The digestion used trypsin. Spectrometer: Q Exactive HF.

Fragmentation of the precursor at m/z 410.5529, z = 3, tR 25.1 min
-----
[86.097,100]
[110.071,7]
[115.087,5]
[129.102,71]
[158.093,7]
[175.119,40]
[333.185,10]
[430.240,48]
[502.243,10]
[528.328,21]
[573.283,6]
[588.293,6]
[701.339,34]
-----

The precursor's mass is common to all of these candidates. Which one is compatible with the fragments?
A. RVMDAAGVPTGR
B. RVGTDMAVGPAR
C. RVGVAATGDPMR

Which one? A, RVMDAAGVPTGR. Ion types: b and y; matched: 6 for A, 1 for B and 1 for C.

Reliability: 99%
Annotation: y1-NH3 (158.093), y1 (175.119), y3 (333.185), y4 (430.240), b4 (502.243), b5 (573.283), b7 (701.339)